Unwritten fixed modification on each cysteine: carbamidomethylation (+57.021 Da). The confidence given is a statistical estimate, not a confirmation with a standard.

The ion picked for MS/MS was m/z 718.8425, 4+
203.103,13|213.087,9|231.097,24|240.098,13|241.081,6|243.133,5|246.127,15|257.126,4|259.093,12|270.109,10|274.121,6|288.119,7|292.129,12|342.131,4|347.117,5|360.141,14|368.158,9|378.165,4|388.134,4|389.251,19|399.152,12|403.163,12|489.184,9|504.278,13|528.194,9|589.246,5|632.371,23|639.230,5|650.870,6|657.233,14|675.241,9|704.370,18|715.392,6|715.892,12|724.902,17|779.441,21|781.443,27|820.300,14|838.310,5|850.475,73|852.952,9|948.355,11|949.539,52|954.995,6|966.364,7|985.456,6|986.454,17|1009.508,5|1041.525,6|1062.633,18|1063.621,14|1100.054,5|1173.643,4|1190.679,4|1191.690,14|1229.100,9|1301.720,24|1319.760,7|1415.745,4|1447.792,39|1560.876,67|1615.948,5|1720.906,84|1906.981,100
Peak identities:
* 389.251 = y3
* 504.278 = y4
* 632.371 = y5
* 779.441 = y6
* 850.475 = y7
* 949.539 = y8
* 1062.633 = y9
* 1190.679 = y10
* 1447.792 = y12
* 1560.876 = y13
* 1720.906 = y14
* 1906.981 = y15
* 288.119 = b3
* 675.241 = b6
* 838.310 = b7
* 966.364 = b8
* 1301.720 = y11-NH3
* 650.870 = y11-H2O++
* 715.392 = y12-H2O++
* 715.892 = y12-NH3++
* 1009.508 = y16-NH3++
* 270.109 = b3-H2O
* 399.152 = b4-H2O
* 528.194 = b5-H2O
* 657.233 = b6-H2O
* 820.300 = b7-H2O
* 948.355 = b8-H2O
* 203.103 = internal ET-CO
* 213.087 = internal ET-H2O
* 231.097 = internal ET
* 241.081 = internal EE-H2O
* 243.133 = internal LE
* 246.127 = internal CL-CO
* 257.126 = internal QQ
* 259.093 = internal EE
* 274.121 = internal CL
* 292.129 = internal YQ
* 342.131 = internal ETE-H2O
* 347.117 = internal WC
* 360.141 = internal ETE
* 388.134 = internal EEE
* 403.163 = internal CLE
* 489.184 = internal ETEE
* 589.246 = internal WCLE
Proposed sequence: GETEEEYQWCLEQQLVAFKDNKK
Estimated confidence: high
Modified residues: only the fixed ones | Elemental formula: C126H190N32O43S | Theoretical neutral mass: 2871.3385 Da | Share of listed intensity explained: 81% | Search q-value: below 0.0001 | Residues the ladder does not order: G1-T3, E12-Q13, N21-K23

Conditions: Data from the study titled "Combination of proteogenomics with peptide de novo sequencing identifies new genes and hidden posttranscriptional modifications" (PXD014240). Sample source (organism): Sordaria macrospora. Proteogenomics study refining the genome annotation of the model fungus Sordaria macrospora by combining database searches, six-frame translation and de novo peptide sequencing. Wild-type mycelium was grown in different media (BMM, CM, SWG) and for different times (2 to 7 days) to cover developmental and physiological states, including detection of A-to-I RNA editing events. Experimental condition: strain: R19027 (wild type); genotype: wild type; genome: PRJNA391581; material: mycelium; time: 7 days; medium: BMM liquid medium; method: trypsin digestion, pH 8. Proteins were subjected to digestion with trypsin.